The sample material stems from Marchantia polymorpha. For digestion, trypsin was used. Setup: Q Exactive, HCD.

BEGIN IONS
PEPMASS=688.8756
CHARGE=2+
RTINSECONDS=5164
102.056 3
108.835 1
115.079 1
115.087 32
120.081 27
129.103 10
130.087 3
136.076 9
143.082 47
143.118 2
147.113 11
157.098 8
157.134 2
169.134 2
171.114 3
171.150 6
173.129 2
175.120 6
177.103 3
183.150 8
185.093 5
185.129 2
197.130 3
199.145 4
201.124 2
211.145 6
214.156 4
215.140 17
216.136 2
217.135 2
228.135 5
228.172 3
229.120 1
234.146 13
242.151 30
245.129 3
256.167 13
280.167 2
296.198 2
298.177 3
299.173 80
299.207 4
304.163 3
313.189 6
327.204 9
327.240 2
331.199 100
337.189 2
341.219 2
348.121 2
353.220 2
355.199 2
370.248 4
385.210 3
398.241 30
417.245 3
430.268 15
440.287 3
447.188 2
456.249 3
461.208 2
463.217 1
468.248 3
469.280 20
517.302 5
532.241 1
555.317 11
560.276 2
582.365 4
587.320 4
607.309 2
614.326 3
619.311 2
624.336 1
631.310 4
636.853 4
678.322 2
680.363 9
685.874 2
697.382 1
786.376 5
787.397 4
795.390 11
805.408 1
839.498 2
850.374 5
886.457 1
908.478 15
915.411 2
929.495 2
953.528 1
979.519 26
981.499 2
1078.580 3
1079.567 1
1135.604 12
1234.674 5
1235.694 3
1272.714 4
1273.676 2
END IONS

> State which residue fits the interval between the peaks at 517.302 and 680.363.
It works out to 163.061, which fits tyrosine (Y) (residue mass 163.063).

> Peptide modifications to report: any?
Yes, as follows: carbamylation on the N-terminus.

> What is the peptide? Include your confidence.
[Carbamyl]-VVGVALDYSVPSK (prob. 0.90)

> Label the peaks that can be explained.
y1 at 147.11, y2 at 234.15, y3 at 331.20, y4 at 430.27, y5 at 517.30, y6 at 680.36, y7 at 795.39, y8 at 908.48, y9 at 979.52, y10 at 1078.58, y11 at 1135.60, y12 at 1234.67, b1 at 143.08, b2 at 242.15, b3 at 299.17, b4 at 398.24, b5 at 469.28, b6 at 582.37, y1-18 at 129.10, y1-17 at 130.09, y2-18 at 216.14, y3-18 at 313.19, a1 at 115.09, a2 at 214.16, a4 at 370.25, internal-VA-28 at 143.12, internal-VG at 157.10, internal-AL-28 at 157.13, internal-VP-28 at 169.13, internal-VA at 171.11, internal-PS at 185.09, internal-AL at 185.13, internal-VP at 197.13, internal-LD-28 at 201.12, internal-GVA at 228.14, internal-LD at 229.12, internal-VGV at 256.17, internal-VGVA at 327.20, internal-GVAL at 341.22, internal-ALDY at 463.22, immonium Y at 136.08

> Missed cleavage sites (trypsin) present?
Zero missed sites.

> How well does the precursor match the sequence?
The calculated m/z is 688.8746, so the error is +1.4 ppm.

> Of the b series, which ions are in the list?
b1, b2, b3, b4, b5 and b6.

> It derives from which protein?
UspA domain-containing protein (AXG93_3817s1360, A0A176W1T9), residues 155 to 167.